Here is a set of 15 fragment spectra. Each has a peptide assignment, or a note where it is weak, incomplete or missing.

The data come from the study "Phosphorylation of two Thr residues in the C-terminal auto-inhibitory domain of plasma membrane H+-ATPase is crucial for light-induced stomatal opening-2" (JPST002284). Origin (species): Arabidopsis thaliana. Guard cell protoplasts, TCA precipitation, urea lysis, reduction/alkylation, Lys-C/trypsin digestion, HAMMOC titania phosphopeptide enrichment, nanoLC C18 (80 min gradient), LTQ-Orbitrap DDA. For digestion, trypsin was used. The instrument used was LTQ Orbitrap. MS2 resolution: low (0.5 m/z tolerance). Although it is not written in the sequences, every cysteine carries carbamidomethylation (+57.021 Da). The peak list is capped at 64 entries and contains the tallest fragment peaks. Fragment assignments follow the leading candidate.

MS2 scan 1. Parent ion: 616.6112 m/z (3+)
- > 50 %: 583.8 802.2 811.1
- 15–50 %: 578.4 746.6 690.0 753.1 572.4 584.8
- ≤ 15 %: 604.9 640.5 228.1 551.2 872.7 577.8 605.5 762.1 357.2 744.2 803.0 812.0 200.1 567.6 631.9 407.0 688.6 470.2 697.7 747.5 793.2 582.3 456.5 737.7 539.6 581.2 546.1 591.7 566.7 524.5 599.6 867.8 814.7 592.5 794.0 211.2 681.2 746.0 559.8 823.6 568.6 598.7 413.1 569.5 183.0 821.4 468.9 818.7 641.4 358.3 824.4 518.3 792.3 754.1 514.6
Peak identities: {"y(9)++": 539.6, "y(11)++": 640.5, "y(12)++": 690.0, "y(13)++": 746.6, "y(14)++": 811.1, "b(2)+": 228.1, "b(3)+": 357.2, "b(4)+": 470.2, "y(14)-H3PO4++": 762.1, "b(5)-H2O+": 551.2, "a(2)+": 200.1, "b(15)-H3PO4++ or y(14)-H2O++": 802.2, "b(3)+ M+1": 358.3}
Best match: NLEIVNSS[+79.9663]S[+79.9663]PSSPTKK
Probability correct: 20%
Other candidates: NLEIVNSSS[+79.9663]PSS[+79.9663]PTKK - 20%; NLEIVNSSS[+79.9663]PS[+79.9663]SPTKK - 15%; NLEIVNSS[+79.9663]SPSS[+79.9663]PTKK - 10%
Localization is not certain.

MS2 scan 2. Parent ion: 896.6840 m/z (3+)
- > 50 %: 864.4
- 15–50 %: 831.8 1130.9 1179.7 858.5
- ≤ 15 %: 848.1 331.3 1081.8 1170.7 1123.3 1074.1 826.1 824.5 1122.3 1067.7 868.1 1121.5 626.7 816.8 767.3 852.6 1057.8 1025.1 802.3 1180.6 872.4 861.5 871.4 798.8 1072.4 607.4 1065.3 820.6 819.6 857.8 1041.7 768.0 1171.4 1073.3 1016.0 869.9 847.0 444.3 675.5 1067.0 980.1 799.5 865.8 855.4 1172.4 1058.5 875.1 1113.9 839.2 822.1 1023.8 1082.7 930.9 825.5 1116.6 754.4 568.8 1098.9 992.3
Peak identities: {"y(3)+": 331.3, "y(5)+": 607.4, "y(14)++": 831.8, "y(18)++": 1072.4, "y(21)+++": 820.6, "b(21)++": 1179.7, "b(23)+++": 848.1, "b(13)-H3PO4++": 626.7, "b(15)-H3PO4++": 767.3, "b(17)-H3PO4++": 868.1, "b(20)-H3PO4++": 1074.1, "b(21)-H3PO4++": 1130.9, "parent-H3PO4+++": 864.4}
Best match: GGDVESGKS[+79.9663]EHADS[+79.9663]DSDTFYIPSK
Probability correct: 90%
Molecular formula: C106H160N28O50P2 | Mass error: -0.4 ppm | Bond coverage: 6 of 23 | Residues whose order the peaks leave open: G1-D3, V4-S6, G7-E10, H11-F19, Y20-I21, P22-S23

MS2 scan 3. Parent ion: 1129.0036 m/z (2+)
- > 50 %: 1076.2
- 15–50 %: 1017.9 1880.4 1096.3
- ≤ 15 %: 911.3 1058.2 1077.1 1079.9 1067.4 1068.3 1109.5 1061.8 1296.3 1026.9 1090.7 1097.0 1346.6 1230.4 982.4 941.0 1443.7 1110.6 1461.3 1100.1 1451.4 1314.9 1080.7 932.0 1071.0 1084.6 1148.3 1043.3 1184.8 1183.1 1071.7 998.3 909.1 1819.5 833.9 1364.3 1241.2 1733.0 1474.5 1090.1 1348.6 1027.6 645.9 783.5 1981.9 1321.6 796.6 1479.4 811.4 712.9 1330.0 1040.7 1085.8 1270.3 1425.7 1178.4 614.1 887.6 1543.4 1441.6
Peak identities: {"y(11)+": 1148.3, "y(14)+": 1461.3, "y(18)+": 1819.5, "b(10)+": 911.3, "b(12)+": 1109.5, "b(15)+": 1474.5, "b(19)+": 1880.4, "b(13)-H3PO4+": 1178.4, "b(16)-H3PO4+": 1543.4, "parent-H3PO4++": 1079.9, "b(12)+ M+1": 1110.6}
Best match: VGPAISLSADPTS[+79.9663]PTS[+79.9663]PAATAVS
Probability correct: 65%
Other candidates: VGPAISLSADPTSPT[+79.9663]S[+79.9663]PAATAVS - 20%
Localization is not certain.

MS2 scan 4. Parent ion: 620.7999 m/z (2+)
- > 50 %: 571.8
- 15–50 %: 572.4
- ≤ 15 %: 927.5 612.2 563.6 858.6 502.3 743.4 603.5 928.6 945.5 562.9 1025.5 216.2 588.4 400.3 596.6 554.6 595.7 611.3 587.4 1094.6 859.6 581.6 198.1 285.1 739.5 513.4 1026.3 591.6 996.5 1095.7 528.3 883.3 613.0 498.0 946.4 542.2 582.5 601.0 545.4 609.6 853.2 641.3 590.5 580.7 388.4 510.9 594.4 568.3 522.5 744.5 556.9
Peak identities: {"y(4)+": 502.3, "y(6)+": 743.4, "y(7)+": 858.6, "y(8)+": 1025.5, "b(2)+": 216.2, "b(5)+": 611.3, "b(6)+": 739.5, "b(9)+": 1094.6, "y(8)-H3PO4+": 927.5, "b(2)-H2O+": 198.1, "b(3)-H3PO4+": 285.1, "b(4)-H3PO4+": 400.3, "b(6)-H3PO4+": 641.3, "b(9)-H3PO4+": 996.5, "parent-H3PO4++": 571.8, "y(6)+ M+1": 744.5, "y(7)+ M+1": 859.6, "y(8)-H3PO4+ M+1": 928.6, "y(8)+ M+1": 1026.3, "b(9)+ M+1": 1095.7}
Best match: SKS[+79.9663]DLQNQLK
Probability correct: 75%
Other candidates: S[+79.9663]KSDLQNQLK - 25%
Localization is not certain.

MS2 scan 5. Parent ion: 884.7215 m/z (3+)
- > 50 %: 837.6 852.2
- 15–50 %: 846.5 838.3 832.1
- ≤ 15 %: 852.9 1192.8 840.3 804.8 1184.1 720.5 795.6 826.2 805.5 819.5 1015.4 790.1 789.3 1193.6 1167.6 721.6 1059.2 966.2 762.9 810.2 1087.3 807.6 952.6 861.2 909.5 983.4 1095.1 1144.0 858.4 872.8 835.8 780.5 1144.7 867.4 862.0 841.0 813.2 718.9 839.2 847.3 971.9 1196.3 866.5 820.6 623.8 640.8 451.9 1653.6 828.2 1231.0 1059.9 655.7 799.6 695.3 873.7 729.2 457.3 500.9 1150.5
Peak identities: {"y(19)++": 1087.3, "y(21)++": 1192.8, "y(21)+++": 795.6, "b(8)+": 840.3, "y(7)-H3PO4+": 789.3, "y(8)-NH3+": 983.4, "y(20)-H3PO4++": 1095.1, "parent-H3PO4+++": 852.2}
Best match: TS[+79.9663]PNGSSENIEILDDLS[+79.9663]PPHLEK
Probability correct: 70%
Other candidates: TS[+79.9663]PNGSS[+79.9663]ENIEILDDLSPPHLEK - 10%; T[+79.9663]SPNGSSENIEILDDLS[+79.9663]PPHLEK - 5%; TS[+79.9663]PNGS[+79.9663]SENIEILDDLSPPHLEK - 5%
Localization is not certain.

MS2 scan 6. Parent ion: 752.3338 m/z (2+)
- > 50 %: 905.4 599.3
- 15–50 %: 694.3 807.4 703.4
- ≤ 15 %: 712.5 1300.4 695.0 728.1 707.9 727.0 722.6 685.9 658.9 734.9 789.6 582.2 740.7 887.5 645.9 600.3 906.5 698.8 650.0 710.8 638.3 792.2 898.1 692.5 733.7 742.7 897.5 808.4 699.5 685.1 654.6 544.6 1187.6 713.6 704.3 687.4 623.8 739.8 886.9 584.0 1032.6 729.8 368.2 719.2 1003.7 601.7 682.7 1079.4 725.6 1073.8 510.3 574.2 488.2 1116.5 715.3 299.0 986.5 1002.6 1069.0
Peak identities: {"y(6)+": 599.3, "y(7)+": 712.5, "b(6)+": 792.2, "b(7)+": 905.4, "b(11)+": 1300.4, "y(6)-NH3+": 582.2, "b(6)-H3PO4+": 694.3, "b(7)-H3PO4+": 807.4, "b(7)-H2O+": 887.5, "b(12)-H3PO4++": 658.9, "parent-H3PO4++": 703.4, "y(6)+ M+1": 600.3, "y(7)+ M+1": 713.6, "b(7)+ M+1": 906.5}
Best match: S[+79.9663]TRS[+79.9663]SLIPNALNA
Probability correct: 20%
Other candidates: STRS[+79.9663]S[+79.9663]LIPNALNA - 20%; S[+79.9663]TRSS[+79.9663]LIPNALNA - 15%; ST[+79.9663]RS[+79.9663]SLIPNALNA - 15%
Localization is not certain.

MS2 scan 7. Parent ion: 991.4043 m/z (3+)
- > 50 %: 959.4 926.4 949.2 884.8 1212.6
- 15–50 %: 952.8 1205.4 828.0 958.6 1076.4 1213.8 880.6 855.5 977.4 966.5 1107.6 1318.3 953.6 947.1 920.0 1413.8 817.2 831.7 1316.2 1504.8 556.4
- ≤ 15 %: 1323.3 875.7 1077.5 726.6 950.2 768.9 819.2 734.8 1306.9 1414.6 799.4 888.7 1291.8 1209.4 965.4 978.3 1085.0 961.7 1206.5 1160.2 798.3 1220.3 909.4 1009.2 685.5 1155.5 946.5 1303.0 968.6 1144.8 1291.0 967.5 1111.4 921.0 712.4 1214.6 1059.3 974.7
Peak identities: {"y(4)+": 556.4, "y(5)+": 685.5, "y(6)+": 798.3, "y(7)+": 855.5, "y(10)+": 1155.5, "y(11)+": 1212.6, "y(14)++": 799.4, "y(15)++": 828.0, "y(16)++": 884.8, "y(17)++": 949.2, "b(8)+": 977.4, "b(9)+": 1076.4, "b(10)+": 1205.4, "b(16)++": 909.4, "b(21)++": 1144.8, "b(25)++": 1413.8, "b(18)-H3PO4++": 946.5, "b(22)-H3PO4++": 1160.2, "b(24)-H3PO4++": 1291.0, "parent-H3PO4+++": 958.6, "b(8)+ M+1": 978.3, "b(9)+ M+1": 1077.5, "b(10)+ M+1": 1206.5, "y(11)+ M+1": 1213.8}
Best match: GQS[+79.9663]S[+79.9663]REGDVELGEQQGGDQGLEDFFK
Probability correct: 99%
Molecular formula: C117H180N34O53P2 | Mass error: +0.0 ppm | Bond coverage: 12 of 25 | Residues whose order the peaks leave open: G1-D8, E13-Q15, G17-Q19, D23-F25

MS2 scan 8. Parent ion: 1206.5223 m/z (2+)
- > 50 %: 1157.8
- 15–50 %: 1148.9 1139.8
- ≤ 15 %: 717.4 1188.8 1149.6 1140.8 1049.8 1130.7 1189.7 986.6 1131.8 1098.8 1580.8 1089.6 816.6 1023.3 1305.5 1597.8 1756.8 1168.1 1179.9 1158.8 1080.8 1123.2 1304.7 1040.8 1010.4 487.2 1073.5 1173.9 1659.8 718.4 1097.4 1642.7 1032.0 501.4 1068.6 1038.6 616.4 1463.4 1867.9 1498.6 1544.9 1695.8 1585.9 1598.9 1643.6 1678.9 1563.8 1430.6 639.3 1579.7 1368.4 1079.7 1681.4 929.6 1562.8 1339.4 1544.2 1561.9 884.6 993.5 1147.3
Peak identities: {"y(4)+": 487.2, "y(6)+": 717.4, "y(7)+": 816.6, "y(8)+": 929.6, "y(9)+": 986.6, "y(10)+": 1073.5, "y(11)+": 1130.7, "y(13)+": 1304.7, "y(17)+": 1642.7, "y(18)+": 1756.8, "b(6)-NH3+": 639.3, "b(11)-H3PO4+": 1010.4, "b(12)-H3PO4+": 1097.4, "b(17)-H3PO4+": 1498.6, "b(17)-NH3+": 1579.7, "b(18)-H3PO4+": 1597.8, "b(22)-H3PO4++": 1049.8, "parent-H3PO4++": 1157.8, "y(6)+ M+1": 718.4, "y(11)+ M+1": 1131.8, "b(18)-H3PO4+ M+1": 1598.9, "y(17)+ M+1": 1643.6}
Best match: VGEQNQNGGGS[+79.9663]SSGSGLVTENRPT
Probability correct: 80%
Other candidates: VGEQNQNGGGSS[+79.9663]SGSGLVTENRPT - 10%; VGEQNQNGGGSSS[+79.9663]GSGLVTENRPT - 5%
Localization is not certain.

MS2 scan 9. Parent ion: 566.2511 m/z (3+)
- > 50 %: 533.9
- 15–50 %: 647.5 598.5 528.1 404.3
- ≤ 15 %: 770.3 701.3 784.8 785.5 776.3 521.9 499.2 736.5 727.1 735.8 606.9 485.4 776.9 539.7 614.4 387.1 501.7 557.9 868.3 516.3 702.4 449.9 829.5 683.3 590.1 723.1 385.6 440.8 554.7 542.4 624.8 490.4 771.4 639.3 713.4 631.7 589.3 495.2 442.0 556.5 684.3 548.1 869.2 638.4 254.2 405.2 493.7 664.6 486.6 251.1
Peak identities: {"y(3)+": 485.4, "y(6)+": 868.3, "y(10)++": 647.5, "b(3)+": 404.3, "b(7)+": 829.5, "b(10)++": 606.9, "y(6)-H3PO4+": 770.3, "b(10)-H3PO4++": 557.9, "y(10)-H3PO4++ or b(10)-NH3++": 598.5, "parent-H3PO4+++": 533.9, "b(3)+ M+1": 405.2, "y(6)-H3PO4+ M+1": 771.4, "y(6)+ M+1": 869.2}
Best match: KCDPLSKSS[+79.9663]EYFR
Probability correct: 70%
Other candidates: KCDPLSKS[+79.9663]SEYFR - 30%
Localization is not certain.

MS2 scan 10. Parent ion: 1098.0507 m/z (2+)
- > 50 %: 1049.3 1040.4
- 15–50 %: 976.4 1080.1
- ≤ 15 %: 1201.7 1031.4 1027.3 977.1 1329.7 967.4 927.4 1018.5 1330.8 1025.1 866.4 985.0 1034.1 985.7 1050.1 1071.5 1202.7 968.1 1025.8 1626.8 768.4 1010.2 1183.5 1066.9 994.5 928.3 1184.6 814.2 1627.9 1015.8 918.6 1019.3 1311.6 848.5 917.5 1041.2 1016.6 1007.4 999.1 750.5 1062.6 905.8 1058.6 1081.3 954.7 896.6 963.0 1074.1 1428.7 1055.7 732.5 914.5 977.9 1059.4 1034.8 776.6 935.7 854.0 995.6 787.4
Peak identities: {"y(13)+": 1201.7, "y(14)+": 1329.7, "y(17)+": 1626.8, "y(17)++": 814.2, "y(21)++": 1034.1, "b(8)+": 866.4, "b(9)+": 994.5, "y(13)-H2O+": 1183.5, "y(14)-H2O+": 1311.6, "y(20)-H3PO4++": 927.4, "y(21)-H3PO4++": 985.0, "b(8)-H3PO4+": 768.4, "b(9)-H3PO4+": 896.6, "parent-H3PO4++": 1049.3, "b(9)+ M+1": 995.6, "y(13)+ M+1": 1202.7, "y(14)+ M+1": 1330.8, "y(17)+ M+1": 1627.9}
Best match: KDGTS[+79.9663]PTVKPAASVSGGVETVK
Probability correct: 80%
Other candidates: KDGT[+79.9663]SPTVKPAASVSGGVETVK - 5%
Localization is not certain.

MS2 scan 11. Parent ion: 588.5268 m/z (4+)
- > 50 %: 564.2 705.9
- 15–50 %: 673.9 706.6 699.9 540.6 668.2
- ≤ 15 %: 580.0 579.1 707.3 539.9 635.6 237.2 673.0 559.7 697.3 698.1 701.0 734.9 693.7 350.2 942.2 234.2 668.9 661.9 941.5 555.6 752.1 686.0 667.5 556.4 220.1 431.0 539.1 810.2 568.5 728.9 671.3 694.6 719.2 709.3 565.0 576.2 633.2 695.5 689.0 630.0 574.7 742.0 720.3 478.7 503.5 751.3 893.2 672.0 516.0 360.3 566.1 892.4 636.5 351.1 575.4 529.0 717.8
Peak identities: {"y(2)+": 234.2, "y(12)++": 661.9, "y(13)++": 697.3, "y(15)++": 810.2, "y(15)+++": 540.6, "y(18)+++": 668.2, "y(19)+++": 705.9, "b(2)+": 237.2, "b(3)+": 350.2, "b(8)-NH3+": 941.5, "b(8)-H3PO4++": 431.0, "b(17)-H3PO4+++": 579.1, "y(18)-H3PO4+++ or b(6)-H3PO4+": 635.6, "parent-H3PO4++++": 564.2, "b(3)+ M+1": 351.1}
Best match: VHLSES[+79.9663]PKAASSTQEAERESK
Probability correct: 90%
Other candidates: VHLS[+79.9663]ESPKAASSTQEAERESK - 5%
Localization is not certain.
Molecular formula: C93H156N29O40P | Mass error: -0.9 ppm | Bond coverage: 6 of 20 | Residues whose order the peaks leave open: V1-H2, S4-S6, P7-K8, A10-E19, S20-K21

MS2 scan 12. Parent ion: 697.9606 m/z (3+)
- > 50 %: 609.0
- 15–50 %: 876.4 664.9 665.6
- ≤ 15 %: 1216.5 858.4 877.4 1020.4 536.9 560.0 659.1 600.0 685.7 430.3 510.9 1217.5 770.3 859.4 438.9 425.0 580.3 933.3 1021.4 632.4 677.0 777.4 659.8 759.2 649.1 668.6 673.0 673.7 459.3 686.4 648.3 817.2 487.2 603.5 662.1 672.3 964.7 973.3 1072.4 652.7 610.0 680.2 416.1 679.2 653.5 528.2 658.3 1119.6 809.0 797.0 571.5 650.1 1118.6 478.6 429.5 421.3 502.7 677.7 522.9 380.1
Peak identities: {"y(5)+": 459.3, "y(8)+": 770.3, "y(9)+": 933.3, "y(10)+": 1020.4, "y(10)++": 510.9, "y(12)+": 1216.5, "y(12)++": 609.0, "y(13)++": 658.3, "b(6)+": 777.4, "b(7)+": 876.4, "b(9)+": 1072.4, "b(9)++": 536.9, "b(10)++": 580.3, "y(8)-H3PO4+": 672.3, "b(3)-NH3+": 416.1, "b(6)-H2O+": 759.2, "b(7)-H2O+": 858.4, "b(15)-H3PO4++": 797.0, "y(12)-H3PO4++ or y(11)++": 560.0, "y(12)-H2O++ or y(17)-H2O+++": 600.0, "b(7)+ M+1": 877.4}
Best match: EM[+15.9949]RDNDVPVSYS[+79.9663]GSGGPTK
Probability correct: 55%
Other candidates: EM[+15.9949]RDNDVPVSYSGS[+79.9663]GGPTK - 30%; EM[+15.9949]RDNDVPVSY[+79.9663]SGSGGPTK - 5%
Localization is not certain.

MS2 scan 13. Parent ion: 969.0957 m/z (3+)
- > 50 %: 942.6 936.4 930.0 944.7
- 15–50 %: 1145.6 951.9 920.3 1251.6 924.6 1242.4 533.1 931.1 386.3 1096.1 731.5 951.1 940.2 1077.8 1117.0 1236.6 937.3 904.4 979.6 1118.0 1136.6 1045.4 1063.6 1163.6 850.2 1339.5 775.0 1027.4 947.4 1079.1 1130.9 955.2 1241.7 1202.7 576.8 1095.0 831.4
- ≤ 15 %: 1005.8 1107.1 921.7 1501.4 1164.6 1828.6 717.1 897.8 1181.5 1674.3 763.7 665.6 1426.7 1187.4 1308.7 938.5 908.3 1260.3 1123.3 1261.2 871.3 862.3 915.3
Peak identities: {"y(3)+": 386.3, "y(4)+": 533.1, "y(13)++": 731.5, "y(14)++": 775.0, "y(15)++": 831.4, "y(20)++": 1095.0, "y(21)++": 1145.6, "y(22)++": 1181.5, "b(17)++": 871.3, "b(18)+": 1828.6, "b(23)++": 1187.4, "b(13)-H2O+": 1339.5, "b(21)-H2O++": 1063.6, "b(24)-H2O++": 1251.6, "b(7)+ or b(15)-H3PO4++": 717.1, "b(18)++ or b(19)-H3PO4++": 915.3, "b(22)++ or y(21)-H2O++": 1136.6, "parent-H3PO4+++": 936.4}
Best match: DTQEAATTS[+79.9663]GDSISSPISVSEQTFPNR
Probability correct: 35%
Other candidates: DTQEAATTSGDS[+79.9663]ISSPISVSEQTFPNR - 20%; DTQEAATT[+79.9663]SGDSISSPISVSEQTFPNR - 20%
Localization is not certain.

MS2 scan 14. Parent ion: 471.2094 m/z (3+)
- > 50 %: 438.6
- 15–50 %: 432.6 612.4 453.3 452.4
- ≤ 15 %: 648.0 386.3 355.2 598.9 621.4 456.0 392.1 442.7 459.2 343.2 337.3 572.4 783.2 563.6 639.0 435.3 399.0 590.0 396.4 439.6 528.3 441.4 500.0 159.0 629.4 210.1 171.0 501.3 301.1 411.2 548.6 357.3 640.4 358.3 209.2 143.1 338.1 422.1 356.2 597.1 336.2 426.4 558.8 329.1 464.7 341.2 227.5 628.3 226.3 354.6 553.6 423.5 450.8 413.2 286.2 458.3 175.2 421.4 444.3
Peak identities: {"y(6)+": 783.2, "y(7)++": 442.7, "y(10)++": 621.4, "b(2)+": 171.0, "b(5)+": 528.3, "b(6)+": 629.4, "b(11)++": 648.0, "y(4)-H2O+": 501.3, "y(6)-H3PO4++": 343.2, "y(10)-H3PO4++": 572.4, "y(10)-H2O++": 612.4, "b(10)-H3PO4++": 548.6, "b(11)-H3PO4++": 598.9, "a(2)+": 143.1, "parent-H3PO4+++": 438.6}
Best match: GLDIETPS[+79.9663]HYTV
Probability correct: 90%
Molecular formula: C59H91N14O24P | Mass error: -0.3 ppm | Bond coverage: 4 of 11 | Residues whose order the peaks leave open: G1-L2, D3-E5, P7-T11

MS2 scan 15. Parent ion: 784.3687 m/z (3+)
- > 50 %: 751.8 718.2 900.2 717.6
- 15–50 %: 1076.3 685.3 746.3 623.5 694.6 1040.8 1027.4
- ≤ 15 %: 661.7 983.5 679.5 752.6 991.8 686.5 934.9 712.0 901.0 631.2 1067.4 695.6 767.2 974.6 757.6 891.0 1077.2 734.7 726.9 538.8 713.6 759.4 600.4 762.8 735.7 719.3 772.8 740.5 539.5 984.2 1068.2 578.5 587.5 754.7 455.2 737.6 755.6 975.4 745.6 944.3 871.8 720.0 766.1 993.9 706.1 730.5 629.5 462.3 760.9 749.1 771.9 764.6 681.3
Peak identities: {"y(12)++": 631.2, "y(17)++": 900.2, "y(18)++": 983.5, "y(19)++": 1040.8, "y(20)+++": 717.6, "y(19)-H3PO4++": 991.8, "y(20)-H3PO4+++": 685.3, "b(5)-H3PO4+": 455.2, "b(7)-H3PO4+": 681.3, "y(20)++ or y(10)+": 1076.3, "parent-H3PO4+++": 751.8}
Best match: TVANS[+79.9663]PEALQSPHSSESAFALK
Probability correct: 80%